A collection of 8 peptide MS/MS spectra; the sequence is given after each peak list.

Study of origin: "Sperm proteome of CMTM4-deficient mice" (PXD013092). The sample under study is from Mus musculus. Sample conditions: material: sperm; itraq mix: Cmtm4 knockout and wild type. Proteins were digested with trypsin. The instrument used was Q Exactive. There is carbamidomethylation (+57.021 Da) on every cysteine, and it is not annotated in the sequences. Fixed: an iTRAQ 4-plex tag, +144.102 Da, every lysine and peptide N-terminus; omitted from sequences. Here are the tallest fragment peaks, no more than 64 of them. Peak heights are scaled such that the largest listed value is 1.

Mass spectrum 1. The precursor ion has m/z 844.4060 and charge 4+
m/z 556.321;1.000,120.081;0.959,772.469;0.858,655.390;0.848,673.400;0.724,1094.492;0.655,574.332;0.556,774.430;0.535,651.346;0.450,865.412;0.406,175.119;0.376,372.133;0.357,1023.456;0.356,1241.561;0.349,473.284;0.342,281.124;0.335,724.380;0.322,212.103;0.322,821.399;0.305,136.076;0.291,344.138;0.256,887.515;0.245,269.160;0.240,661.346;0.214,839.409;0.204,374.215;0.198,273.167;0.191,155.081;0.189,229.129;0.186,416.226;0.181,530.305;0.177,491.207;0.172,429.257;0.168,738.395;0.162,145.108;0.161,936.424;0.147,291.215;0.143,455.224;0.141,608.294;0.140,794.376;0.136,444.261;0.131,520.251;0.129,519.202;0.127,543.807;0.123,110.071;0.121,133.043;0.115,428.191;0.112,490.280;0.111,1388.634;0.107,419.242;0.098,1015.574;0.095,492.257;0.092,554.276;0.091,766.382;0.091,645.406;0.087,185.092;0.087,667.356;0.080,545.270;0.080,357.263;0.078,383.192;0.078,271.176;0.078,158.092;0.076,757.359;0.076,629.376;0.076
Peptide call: HYYWAPTYGETYMPSSSAGFALVPVGEHL
Confidence in the match: 90%
Molecular formula: C156[13C]3H220N35[15N]O44S
Calculated mass: 3373.5876 Da
Fragment assignments: 269.160 (y2); 455.224 (y4); 651.346 (y6); 608.294 (b3); 794.376 (b4); 865.412 (b5); 766.382 (a4); 110.071 (imm(H)); 120.081 (imm(F)); 136.076 (imm(Y)); 145.108 (cleaved tag)

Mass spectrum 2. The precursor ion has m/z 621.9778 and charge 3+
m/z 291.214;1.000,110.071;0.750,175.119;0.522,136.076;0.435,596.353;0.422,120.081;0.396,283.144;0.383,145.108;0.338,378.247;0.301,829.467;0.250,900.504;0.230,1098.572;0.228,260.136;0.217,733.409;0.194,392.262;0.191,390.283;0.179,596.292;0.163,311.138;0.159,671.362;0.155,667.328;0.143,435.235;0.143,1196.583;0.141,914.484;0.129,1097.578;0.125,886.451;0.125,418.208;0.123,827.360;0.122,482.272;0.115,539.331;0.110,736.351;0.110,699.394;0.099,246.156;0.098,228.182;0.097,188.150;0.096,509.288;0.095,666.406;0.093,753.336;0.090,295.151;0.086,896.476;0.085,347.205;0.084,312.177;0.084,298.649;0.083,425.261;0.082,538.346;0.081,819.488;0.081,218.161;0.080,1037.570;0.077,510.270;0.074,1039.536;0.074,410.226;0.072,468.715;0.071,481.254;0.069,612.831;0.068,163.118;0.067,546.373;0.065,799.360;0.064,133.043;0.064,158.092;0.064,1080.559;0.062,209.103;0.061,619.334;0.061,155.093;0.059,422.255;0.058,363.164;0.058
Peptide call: HQADACHAYQIIHR
Confidence in the match: 99%
Molecular formula: C77[13C]3H122N27[15N]O22S
Calculated mass: 1862.9080 Da
Fragment assignments: 175.119 (y1); 312.177 (y2); 425.261 (y3); 538.346 (y4); 666.406 (y5); 829.467 (y6); 900.504 (y7); 1037.570 (y8); 410.226 (b2); 596.292 (b4); 298.649 (b4(2+)); 667.328 (b5); 827.360 (b6); 158.092 (y1-NH3); 295.151 (y2-NH3); 799.360 (a6); 363.164 (int. AYQ); 110.071 (imm(H)); 133.043 (imm(C(cam))); 136.076 (imm(Y)); 145.108 (cleaved tag)

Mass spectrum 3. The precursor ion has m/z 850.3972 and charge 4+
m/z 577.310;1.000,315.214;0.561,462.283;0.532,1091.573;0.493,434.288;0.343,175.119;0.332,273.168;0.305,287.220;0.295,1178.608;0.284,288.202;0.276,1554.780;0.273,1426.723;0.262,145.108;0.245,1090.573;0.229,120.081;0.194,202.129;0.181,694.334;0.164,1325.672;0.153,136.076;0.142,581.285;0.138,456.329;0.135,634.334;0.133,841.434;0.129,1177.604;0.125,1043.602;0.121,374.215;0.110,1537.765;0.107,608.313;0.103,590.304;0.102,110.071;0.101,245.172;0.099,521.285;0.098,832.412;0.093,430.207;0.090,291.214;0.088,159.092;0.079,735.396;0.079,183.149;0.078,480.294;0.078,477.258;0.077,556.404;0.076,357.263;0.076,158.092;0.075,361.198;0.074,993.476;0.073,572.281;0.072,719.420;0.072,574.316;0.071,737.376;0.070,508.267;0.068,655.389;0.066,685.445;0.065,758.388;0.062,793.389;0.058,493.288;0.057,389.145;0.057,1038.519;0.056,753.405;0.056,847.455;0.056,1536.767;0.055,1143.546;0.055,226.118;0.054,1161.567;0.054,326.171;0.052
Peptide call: SASRPDAGTSSPEATPLDQDMFNSFHFWR
Confidence in the match: 90%
Molecular formula: C146[13C]3H216N41[15N]O48S
Calculated mass: 3397.5544 Da
Fragment assignments: 175.119 (y1); 361.198 (y2); 508.267 (y3); 993.476 (y7); 758.388 (b6); 1161.567 (b11); 581.285 (b11(2+)); 694.334 (b13(2+)); 158.092 (y1-NH3); 1143.546 (b11-H2O); 572.281 (b11-H2O(2+)); 110.071 (imm(H)); 120.081 (imm(F)); 159.092 (imm(W)); 145.108 (cleaved tag)

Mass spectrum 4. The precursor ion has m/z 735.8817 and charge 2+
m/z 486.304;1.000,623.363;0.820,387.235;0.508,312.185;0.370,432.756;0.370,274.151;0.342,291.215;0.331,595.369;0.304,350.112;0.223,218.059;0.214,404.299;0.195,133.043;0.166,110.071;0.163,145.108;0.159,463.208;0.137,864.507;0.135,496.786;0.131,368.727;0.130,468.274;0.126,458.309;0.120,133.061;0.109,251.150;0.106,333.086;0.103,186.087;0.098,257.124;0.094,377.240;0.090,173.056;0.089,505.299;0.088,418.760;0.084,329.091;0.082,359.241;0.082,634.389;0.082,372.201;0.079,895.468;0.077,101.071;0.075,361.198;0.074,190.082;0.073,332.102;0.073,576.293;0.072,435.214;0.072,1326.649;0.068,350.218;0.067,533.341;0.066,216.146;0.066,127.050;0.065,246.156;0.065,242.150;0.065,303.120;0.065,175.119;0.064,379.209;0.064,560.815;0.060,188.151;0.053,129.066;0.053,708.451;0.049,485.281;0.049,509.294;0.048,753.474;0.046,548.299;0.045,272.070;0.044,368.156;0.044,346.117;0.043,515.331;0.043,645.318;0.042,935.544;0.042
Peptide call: ASCLCTTEIK
Confidence in the match: 90%
Molecular formula: C55[13C]6H107N15[15N]2O20S2
Calculated mass: 1469.7462 Da
Fragment assignments: 291.215 (y1); 404.299 (y2); 533.341 (y3); 634.389 (y4); 895.468 (y6); 216.146 (b1); 463.208 (b3); 576.293 (b4); 515.331 (y3-H2O); 188.151 (a1); 435.214 (a3); 548.299 (a4); 133.043 (imm(C(cam))); 145.108 (cleaved tag)

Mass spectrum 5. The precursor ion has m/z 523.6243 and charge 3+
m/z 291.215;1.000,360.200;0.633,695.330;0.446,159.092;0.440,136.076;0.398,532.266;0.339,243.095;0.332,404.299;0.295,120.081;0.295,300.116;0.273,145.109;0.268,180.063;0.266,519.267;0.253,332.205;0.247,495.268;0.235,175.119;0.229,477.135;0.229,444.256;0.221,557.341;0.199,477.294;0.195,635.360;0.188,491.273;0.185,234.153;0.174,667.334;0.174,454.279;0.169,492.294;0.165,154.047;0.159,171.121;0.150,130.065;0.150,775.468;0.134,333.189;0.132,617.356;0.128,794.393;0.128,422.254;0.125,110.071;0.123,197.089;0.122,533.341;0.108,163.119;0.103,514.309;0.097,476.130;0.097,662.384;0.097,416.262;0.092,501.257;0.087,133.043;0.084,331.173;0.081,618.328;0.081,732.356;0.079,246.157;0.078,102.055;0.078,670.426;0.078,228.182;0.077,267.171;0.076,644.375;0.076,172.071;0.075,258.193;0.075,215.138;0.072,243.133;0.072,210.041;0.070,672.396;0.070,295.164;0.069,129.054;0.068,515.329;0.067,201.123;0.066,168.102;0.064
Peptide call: CLNYVLEELK
Confidence in the match: 98%
Molecular formula: C65[13C]6H117N15[15N]2O20S
Calculated mass: 1567.8524 Da
Fragment assignments: 291.215 (y1); 404.299 (y2); 533.341 (y3); 267.171 (y3(2+)); 662.384 (y4); 775.468 (y5); 532.266 (b3); 695.330 (b4); 794.393 (b5); 515.329 (y3-H2O); 644.375 (y4-H2O); 667.334 (a4); 102.055 (imm(E)); 133.043 (imm(C(cam))); 136.076 (imm(Y)); 145.109 (cleaved tag)

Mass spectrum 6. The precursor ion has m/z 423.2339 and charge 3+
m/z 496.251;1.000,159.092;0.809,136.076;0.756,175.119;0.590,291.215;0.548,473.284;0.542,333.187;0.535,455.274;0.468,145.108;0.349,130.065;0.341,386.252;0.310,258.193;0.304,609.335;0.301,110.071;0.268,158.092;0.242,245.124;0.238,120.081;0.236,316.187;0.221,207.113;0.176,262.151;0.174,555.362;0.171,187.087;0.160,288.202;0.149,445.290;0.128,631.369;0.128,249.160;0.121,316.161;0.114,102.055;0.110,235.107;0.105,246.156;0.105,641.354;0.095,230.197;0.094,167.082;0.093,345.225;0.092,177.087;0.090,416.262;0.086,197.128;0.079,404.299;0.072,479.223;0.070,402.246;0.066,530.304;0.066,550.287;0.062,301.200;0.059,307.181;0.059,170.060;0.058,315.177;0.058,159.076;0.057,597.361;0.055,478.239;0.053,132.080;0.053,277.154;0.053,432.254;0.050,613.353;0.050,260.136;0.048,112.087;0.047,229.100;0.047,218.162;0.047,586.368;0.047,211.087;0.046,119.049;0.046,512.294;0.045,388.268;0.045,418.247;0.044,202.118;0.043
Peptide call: LQSWLYASR
Confidence in the match: 99%
Molecular formula: C56[13C]3H90N15[15N]O15
Calculated mass: 1266.6843 Da
Fragment assignments: 175.119 (y1); 262.151 (y2); 333.187 (y3); 496.251 (y4); 609.335 (y5); 258.193 (b1); 386.252 (b2); 473.284 (b3); 158.092 (y1-NH3); 245.124 (y2-NH3); 315.177 (y3-H2O); 316.161 (y3-NH3); 478.239 (y4-H2O); 479.223 (y4-NH3); 455.274 (b3-H2O); 641.354 (b4-H2O); 230.197 (a1); 445.290 (a3); 159.076 (int. AS); 207.113 (int. YA-CO); 235.107 (int. YA); 249.160 (int. LY-CO); 277.154 (int. LY); 112.087 (imm(R-NH3)); 136.076 (imm(Y)); 159.092 (imm(W)); 145.108 (cleaved tag)

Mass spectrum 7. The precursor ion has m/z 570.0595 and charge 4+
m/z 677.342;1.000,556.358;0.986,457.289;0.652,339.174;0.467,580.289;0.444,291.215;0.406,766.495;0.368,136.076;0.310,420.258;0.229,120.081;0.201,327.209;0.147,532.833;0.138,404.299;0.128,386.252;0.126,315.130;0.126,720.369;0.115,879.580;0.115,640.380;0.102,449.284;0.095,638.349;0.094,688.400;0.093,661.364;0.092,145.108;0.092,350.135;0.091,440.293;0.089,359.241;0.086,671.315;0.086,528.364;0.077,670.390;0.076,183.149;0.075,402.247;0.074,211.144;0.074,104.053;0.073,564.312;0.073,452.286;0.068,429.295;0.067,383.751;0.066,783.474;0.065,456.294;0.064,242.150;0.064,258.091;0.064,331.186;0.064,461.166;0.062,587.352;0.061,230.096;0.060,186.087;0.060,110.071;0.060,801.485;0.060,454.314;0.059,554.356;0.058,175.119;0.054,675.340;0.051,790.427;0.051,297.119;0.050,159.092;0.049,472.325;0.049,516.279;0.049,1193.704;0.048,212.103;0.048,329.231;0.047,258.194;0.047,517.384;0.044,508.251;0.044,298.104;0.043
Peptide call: AIGAVPLIQGEYMIPCEK
Confidence in the match: 99%
Molecular formula: C97[13C]6H169N23[15N]2O28S2
Calculated mass: 2276.2152 Da
Fragment assignments: 291.215 (y1); 420.258 (y2); 580.289 (y3); 677.342 (y4); 339.174 (y4(2+)); 790.427 (y5); 516.279 (y17(4+)); 329.231 (b2); 386.252 (b3); 457.289 (b4); 556.358 (b5); 766.495 (b7); 879.580 (b8); 1193.704 (b11); 402.247 (y2-H2O); 429.295 (a4); 528.364 (a5); 183.149 (int. PL-CO); 186.087 (int. QG); 211.144 (int. PL); 230.096 (int. PC-CO); 242.150 (int. IQ); 258.091 (int. PC); 297.119 (int. QGE-H2O); 315.130 (int. QGE); 350.135 (int. GEY); 452.286 (int. PLIQ); 638.349 (int. PLIQGE); 104.053 (imm(M)); 136.076 (imm(Y)); 145.108 (cleaved tag)

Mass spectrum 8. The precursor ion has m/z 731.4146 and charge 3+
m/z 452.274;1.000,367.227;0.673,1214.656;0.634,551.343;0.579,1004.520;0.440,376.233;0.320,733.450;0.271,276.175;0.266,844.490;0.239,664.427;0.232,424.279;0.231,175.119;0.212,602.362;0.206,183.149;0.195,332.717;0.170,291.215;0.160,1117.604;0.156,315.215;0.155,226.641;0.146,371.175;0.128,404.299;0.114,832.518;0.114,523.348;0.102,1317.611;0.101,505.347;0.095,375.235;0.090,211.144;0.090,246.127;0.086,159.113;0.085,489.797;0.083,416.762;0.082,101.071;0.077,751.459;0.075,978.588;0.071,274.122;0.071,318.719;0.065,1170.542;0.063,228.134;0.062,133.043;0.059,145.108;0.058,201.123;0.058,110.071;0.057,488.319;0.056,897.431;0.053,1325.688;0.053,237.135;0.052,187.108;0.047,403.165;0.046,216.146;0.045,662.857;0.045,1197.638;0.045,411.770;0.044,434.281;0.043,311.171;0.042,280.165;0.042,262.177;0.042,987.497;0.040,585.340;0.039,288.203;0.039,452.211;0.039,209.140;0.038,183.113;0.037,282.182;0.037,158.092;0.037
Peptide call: AVHVLSVQPLCLENLSLR
Confidence in the match: 99%
Molecular formula: C94[13C]3H166N27[15N]O27S
Calculated mass: 2191.2269 Da
Fragment assignments: 175.119 (y1); 288.203 (y2); 375.235 (y3); 488.319 (y4); 602.362 (y5); 844.490 (y7); 1004.520 (y8); 1117.604 (y9); 1214.656 (y10); 216.146 (b1); 315.215 (b2); 452.274 (b3); 226.641 (b3(2+)); 551.343 (b4); 276.175 (b4(2+)); 664.427 (b5); 332.717 (b5(2+)); 751.459 (b6); 376.233 (b6(2+)); 978.588 (b8); 489.797 (b8(2+)); 158.092 (y1-NH3); 585.340 (y5-NH3); 987.497 (y8-NH3); 1197.638 (y10-NH3); 1325.688 (y11-NH3); 662.857 (y11-H2O(2+)); 733.450 (b6-H2O); 367.227 (b6-H2O(2+)); 832.518 (b7-H2O); 416.762 (b7-H2O(2+)); 424.279 (a3); 523.348 (a4); 159.113 (int. SV-CO); 183.113 (int. LS-H2O); 183.149 (int. PL-CO); 187.108 (int. SV); 201.123 (int. LS); 209.140 (int. VH-CO); 211.144 (int. PL); 228.134 (int. VQ); 237.135 (int. VH); 246.127 (int. LC-CO); 274.122 (int. LC); 371.175 (int. PLC); 403.165 (int. CLE); 101.071 (imm(Q)); 110.071 (imm(H)); 133.043 (imm(C(cam))); 145.108 (cleaved tag)